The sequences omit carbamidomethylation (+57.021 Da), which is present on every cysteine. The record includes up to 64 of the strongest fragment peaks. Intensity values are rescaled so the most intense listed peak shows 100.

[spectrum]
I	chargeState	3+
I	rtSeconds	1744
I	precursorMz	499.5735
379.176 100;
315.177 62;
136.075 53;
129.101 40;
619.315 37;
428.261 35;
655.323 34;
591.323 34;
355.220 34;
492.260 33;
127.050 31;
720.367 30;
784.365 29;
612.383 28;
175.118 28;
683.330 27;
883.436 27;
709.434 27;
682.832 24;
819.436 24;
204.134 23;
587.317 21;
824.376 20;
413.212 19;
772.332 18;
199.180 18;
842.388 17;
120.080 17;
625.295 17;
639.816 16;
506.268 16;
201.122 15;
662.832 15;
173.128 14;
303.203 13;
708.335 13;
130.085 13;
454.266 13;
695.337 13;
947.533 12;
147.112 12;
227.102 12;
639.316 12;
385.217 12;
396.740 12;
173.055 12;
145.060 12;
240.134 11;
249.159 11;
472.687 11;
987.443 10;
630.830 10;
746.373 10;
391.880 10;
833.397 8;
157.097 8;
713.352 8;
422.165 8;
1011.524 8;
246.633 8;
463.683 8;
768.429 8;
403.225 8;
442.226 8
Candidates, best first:
1) GDSPEKVEYIGM[Oxidation]R | 0.99
Elemental formula: C63H101N17O23S
Share of listed intensity explained: 58%
Backbone bonds with an ion: 9 of 12
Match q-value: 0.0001
Neutral mass: 1495.699 Da
Order not shown by the fragments: G1-D2, P4-E5, G11-M12
Peak labels: 379.176: y3; 315.177: y3-CH4SO; 136.075: imm Y; 619.315: y10(2+); 428.261: y4-CH4SO; 655.323: y5; 591.323: y5-CH4SO; 492.260: y4; 720.367: y6-CH4SO; 784.365: y6; 175.118: y1; 883.436: y7; 819.436: y7-CH4SO; 587.317: y10-CH4SO(2+); 824.376: b8-H2O; 413.212: y10(3+); 842.388: b8; 506.268: y8(2+); 662.832: y11(2+); 454.266: int. PEKV; 695.337: b7-H2O; 947.533: y8-CH4SO; 173.055: b2; 145.060: a2; 987.443: b9-H2O; 630.830: y11-CH4SO(2+); 746.373: int. PEKVEY; 713.352: b7; 1011.524: y8; 246.633: y4(2+); 442.226: y7(2+)

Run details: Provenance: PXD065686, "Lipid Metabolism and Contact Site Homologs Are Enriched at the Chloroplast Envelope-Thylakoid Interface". Sample from Lathyrus oleraceus. Sample details: material: chloroplast membrane fraction; extract: sucrose gradient membrane fraction, in-gel tryptic digest. Digested with trypsin. Instrument | Orbitrap Eclipse.